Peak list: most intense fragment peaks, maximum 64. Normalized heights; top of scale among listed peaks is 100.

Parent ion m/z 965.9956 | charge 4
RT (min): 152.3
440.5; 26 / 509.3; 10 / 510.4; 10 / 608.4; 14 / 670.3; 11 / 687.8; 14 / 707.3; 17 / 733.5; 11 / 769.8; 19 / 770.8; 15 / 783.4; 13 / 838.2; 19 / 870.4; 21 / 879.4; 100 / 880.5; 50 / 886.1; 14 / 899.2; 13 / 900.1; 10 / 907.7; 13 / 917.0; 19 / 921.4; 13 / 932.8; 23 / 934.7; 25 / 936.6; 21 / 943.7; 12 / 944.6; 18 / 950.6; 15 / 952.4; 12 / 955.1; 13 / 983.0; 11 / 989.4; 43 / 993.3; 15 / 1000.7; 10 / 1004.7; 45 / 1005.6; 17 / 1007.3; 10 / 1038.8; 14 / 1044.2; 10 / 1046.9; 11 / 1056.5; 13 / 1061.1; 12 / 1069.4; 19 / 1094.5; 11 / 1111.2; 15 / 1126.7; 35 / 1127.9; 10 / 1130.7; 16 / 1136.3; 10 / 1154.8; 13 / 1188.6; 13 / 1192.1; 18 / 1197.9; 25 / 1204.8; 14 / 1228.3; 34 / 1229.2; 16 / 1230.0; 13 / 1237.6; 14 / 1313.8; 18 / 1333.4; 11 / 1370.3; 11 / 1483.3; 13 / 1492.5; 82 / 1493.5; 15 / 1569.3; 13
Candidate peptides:
#1 [+229.1629]-STDELEIIDEYIK[+229.1629]ENGFGLDGGQPGPGEGLPR, fairly high, 90%
Formula: C164[13C]8H268N40[15N]2O58
Calculated monoisotopic mass: 3859.9522 Da
Mass error: +0.3 ppm
Intensity explained: 26%
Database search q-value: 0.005
Taxon: Homo sapiens
Precursor neutral mass: 3859.953 Da
Order not shown by the fragments: S1-I8, D9-K13, N15-G16, G18-Q23, P24-R32
Fragment matches: 879.4 is y9, 440.5 is y9++, 1130.7 is b8, 1004.7 is b13++, 1069.4 is b14++, 1154.8 is b16++, 1228.3 is b17++, 707.3 is y7-H2O, 880.5 is y9 isotope

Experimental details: Source species: Homo sapiens. The sample: fraction: 18. Proteins were cut into peptides with trypsin. Fragmentation was carried out by CID, with Orbitrap Fusion Lumos as the instrument. Fragments were measured at unit resolution, so match them within 0.5 m/z.